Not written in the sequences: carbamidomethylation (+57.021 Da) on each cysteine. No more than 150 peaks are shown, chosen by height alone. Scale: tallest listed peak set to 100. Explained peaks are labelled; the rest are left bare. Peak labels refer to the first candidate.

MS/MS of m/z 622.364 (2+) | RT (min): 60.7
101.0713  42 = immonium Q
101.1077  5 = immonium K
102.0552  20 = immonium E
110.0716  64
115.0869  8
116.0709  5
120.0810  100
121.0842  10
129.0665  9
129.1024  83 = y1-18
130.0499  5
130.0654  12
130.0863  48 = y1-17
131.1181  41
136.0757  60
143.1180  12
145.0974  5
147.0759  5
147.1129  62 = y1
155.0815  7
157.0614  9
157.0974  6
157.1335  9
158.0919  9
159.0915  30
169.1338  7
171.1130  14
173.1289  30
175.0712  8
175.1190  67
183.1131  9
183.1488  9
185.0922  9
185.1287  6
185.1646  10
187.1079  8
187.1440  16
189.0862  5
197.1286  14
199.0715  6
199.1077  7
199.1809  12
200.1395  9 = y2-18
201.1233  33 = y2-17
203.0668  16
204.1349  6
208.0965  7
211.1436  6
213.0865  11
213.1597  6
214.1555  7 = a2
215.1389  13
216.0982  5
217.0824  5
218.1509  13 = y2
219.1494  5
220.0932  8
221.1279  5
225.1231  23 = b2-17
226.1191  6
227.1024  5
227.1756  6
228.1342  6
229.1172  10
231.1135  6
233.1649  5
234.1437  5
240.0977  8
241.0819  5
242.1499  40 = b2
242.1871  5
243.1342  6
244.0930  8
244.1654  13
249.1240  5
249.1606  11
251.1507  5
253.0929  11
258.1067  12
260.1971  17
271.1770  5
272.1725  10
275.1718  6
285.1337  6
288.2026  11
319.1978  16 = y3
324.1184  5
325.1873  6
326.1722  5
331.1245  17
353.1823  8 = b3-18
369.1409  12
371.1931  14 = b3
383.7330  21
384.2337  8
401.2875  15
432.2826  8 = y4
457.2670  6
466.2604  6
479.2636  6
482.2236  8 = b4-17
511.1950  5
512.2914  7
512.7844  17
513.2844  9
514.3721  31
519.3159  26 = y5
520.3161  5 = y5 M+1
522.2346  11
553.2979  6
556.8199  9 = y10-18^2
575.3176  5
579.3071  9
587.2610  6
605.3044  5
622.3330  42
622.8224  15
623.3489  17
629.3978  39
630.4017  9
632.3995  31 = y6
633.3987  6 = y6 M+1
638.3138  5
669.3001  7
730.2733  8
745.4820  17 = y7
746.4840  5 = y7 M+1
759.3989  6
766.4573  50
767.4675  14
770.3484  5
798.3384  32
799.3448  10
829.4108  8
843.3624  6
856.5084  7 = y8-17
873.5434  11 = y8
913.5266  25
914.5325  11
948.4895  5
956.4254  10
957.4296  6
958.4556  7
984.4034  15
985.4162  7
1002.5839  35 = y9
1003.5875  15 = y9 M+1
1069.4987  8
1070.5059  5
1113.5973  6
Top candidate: LQEQILSLTAK
Estimated probability: 0.99
PTMs: none; Theoretical neutral mass: 1242.7184 Da; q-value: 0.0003; Protein match: Protein AF-17 (MLLT6, P55198); Location: 736-746; Protein's organism: Homo sapiens; Neutral mass: 1242.713 Da

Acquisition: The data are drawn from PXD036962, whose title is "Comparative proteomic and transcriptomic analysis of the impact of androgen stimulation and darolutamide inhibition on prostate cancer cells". The specimen is from Homo sapiens. Sample details: strain: VCaP; material: prostate cancer cell line. Proteins were digested with trypsin. Peptides were fragmented with HCD and the spectra were recorded on Q Exactive Plus.